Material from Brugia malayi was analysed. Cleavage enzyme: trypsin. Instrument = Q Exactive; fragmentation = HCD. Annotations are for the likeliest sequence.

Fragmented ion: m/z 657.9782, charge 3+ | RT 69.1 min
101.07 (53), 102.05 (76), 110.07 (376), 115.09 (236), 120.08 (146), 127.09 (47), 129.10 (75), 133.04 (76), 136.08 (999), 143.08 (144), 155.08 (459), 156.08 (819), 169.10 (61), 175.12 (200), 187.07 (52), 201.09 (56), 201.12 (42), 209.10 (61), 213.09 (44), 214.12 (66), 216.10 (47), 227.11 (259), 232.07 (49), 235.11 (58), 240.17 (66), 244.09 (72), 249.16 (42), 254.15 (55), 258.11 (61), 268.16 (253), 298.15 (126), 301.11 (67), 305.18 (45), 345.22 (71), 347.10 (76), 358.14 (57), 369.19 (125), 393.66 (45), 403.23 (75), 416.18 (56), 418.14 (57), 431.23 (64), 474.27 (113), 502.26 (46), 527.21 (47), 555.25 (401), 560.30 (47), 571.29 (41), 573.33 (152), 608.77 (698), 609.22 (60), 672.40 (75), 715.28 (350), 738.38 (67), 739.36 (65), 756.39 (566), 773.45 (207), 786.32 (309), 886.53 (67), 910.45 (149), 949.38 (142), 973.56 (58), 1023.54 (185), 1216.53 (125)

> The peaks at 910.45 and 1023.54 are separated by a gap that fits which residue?
The gap comes to 113.09. The residue that fits is leucine or isoleucine (L/I), residue mass 113.08.

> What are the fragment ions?
156.08,y1+
227.11,y2+
298.15,y3+
369.19,y4+
555.25,y6+
715.28,y7+
358.14,y7++
786.32,y8+
393.66,y8++
949.38,y9+
1216.53,y12+
608.77,y12++
416.18,b4+
756.39,b7+
910.45,b9+
1023.54,b10+
209.10,y2-H2O+
527.21,b5-NH3+
738.38,b7-H2O+
739.36,b7-NH3+
115.09,AA-CO internal
127.09,PG-CO internal
143.08,AA internal
155.08,PG internal
187.07,GE internal
201.09,EA internal
214.12,AAA internal
216.10,DQ-CO internal
232.07,AC(+57.02) internal
235.11,YA internal
244.09,DQ internal
254.15,VPG internal
258.11,GEA internal
268.16,PGL internal
301.11,GDQ internal
347.10,C(+57.02)GE internal
418.14,AC(+57.02)GE internal
431.23,PGLY internal
502.26,PGLYA internal
101.07,imm. Q
102.05,imm. E
110.07,imm. H
133.04,imm. C(cam)
136.08,imm. Y

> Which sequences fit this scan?
DKGDQLVPGLYAC(+57.02)GEAAAH
Estimated confidence: secure, 99%
Close rivals: none in contention

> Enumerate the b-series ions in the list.
b4, b7, b9 and b10.

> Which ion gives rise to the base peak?
m/z 136.08, ion imm. Y, the immonium ion of tyrosine.

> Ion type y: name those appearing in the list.
y1, y2, y3, y4, y6, y7, y8, y9 and y12.